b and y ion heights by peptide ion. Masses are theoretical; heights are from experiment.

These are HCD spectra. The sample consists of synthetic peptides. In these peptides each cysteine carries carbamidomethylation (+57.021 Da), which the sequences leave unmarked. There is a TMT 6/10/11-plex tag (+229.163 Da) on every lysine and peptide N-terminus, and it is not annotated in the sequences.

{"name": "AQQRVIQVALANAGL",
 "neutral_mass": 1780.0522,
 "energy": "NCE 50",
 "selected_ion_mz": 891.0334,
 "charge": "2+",
 "peakList": {"527.322": [1000, "b7²⁺"],"429.266": [570, "b2"],"301.207": [490, "b1"],"557.324": [290, "b3"],"576.856": [210, "b8²⁺"],"612.375": [200, "b9²⁺"],"132.102": [170, "y1"],"189.123": [160, "y2"],"925.578": [130, "b6"],"1053.637": [130, "b7"],"713.426": [120, "b4"],"612.875": [80, "y12²⁺"],"1152.705": [70, "b8"],"558.325": [50, "y6"],"812.494": [50, "b5"],"969.573": [40, "y10"],"668.917": [30, "b10²⁺"],"1223.742": [30, "b9"],"1224.742": [30, "y12"]}}

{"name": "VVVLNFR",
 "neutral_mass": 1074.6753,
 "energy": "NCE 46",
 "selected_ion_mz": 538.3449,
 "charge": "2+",
 "peakList": {"428.307": [1000, "b2"],"527.375": [850, "b3"],"175.119": [780, "y1"],"329.239": [620, "b1"],"640.460": [270, "b4"],"747.451": [210, "y6"],"322.187": [160, "y2"],"549.314": [100, "y4"],"436.230": [90, "y3"],"648.383": [90, "y5"],"754.502": [80, "b5"]}}

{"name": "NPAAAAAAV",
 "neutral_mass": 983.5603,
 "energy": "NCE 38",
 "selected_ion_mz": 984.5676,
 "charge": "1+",
 "peakList": {"344.213": [1000, "b1"],"583.340": [600, "b4"],"512.303": [510, "b3"],"654.377": [500, "b5"],"725.414": [350, "b6"],"441.266": [200, "b2"],"796.451": [180, "b7"],"867.489": [50, "b8"],"641.362": [20, "y8"],"189.123": [10, "y2"]}}

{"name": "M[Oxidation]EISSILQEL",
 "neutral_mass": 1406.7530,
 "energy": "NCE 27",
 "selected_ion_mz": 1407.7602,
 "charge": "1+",
 "peakList": {"906.480": [1000, "b6"],"1019.564": [950, "b7"],"1276.666": [690, "b9"],"1147.623": [610, "b8"],"619.332": [460, "b3"],"793.396": [430, "b5"],"706.364": [230, "b4"],"506.248": [210, "b2"],"377.206": [120, "b1"]}}

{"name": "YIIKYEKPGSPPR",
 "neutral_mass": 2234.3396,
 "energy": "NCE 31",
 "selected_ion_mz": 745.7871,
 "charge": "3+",
 "peakList": {"610.331": [1000, "y6"],"813.515": [870, "b7²⁺"],"484.298": [850, "y7²⁺"],"922.064": [550, "y12²⁺"],"369.224": [540, "y3"],"393.234": [490, "b1"],"634.886": [460, "b6²⁺"],"865.522": [450, "y11²⁺"],"175.119": [420, "y1"],"934.068": [400, "b10²⁺"],"488.833": [350, "b4²⁺"],"808.980": [280, "y10²⁺"],"506.318": [270, "b2"],"967.589": [270, "y7"],"619.402": [200, "b3"],"630.351": [190, "y9²⁺"],"1268.766": [160, "b6"],"570.365": [150, "b5²⁺"],"456.257": [130, "y4"],"976.660": [110, "b4"],"1259.695": [110, "y9"],"548.819": [80, "y8²⁺"]}}

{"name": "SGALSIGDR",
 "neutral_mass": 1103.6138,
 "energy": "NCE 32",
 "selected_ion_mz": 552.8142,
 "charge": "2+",
 "peakList": {"175.119": [1000, "y1"],"930.509": [710, "b8"],"645.377": [410, "b5"],"558.345": [250, "b4"],"758.461": [180, "b6"],"445.261": [140, "b3"],"788.426": [140, "y8"],"317.202": [110, "b1"],"547.283": [100, "y5"],"815.482": [90, "b7"],"660.367": [50, "y6"],"374.224": [40, "b2"],"460.251": [40, "y4"],"347.167": [30, "y3"],"290.146": [20, "y2"]}}

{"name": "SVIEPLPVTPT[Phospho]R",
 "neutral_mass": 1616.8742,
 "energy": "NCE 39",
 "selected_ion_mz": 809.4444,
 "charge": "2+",
 "peakList": {"658.397": [1000, "b4"],"416.271": [740, "b2"],"317.202": [610, "b1"],"529.355": [540, "b3"],"868.534": [500, "b6"],"175.119": [290, "y1"],"755.450": [210, "b5"],"1064.655": [90, "b8"],"1165.703": [50, "b9"]}}

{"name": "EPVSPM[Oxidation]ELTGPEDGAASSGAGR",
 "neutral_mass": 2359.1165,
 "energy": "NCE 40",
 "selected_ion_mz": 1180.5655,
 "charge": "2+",
 "peakList": {"733.359": [1000, "y9"],"359.213": [720, "b1"],"1131.503": [280, "y13"],"642.366": [220, "b4"],"456.266": [210, "b2"],"555.334": [210, "b3"],"1232.550": [200, "y14"],"848.386": [150, "y10"],"1345.634": [120, "y15"],"1074.481": [110, "y12"],"175.119": [90, "y1"],"360.199": [90, "y4"],"447.231": [50, "y5"],"534.263": [50, "y6"],"605.300": [40, "y7"],"676.337": [40, "y8"],"1474.677": [40, "y16"],"232.140": [30, "y2"],"303.178": [20, "y3"]}}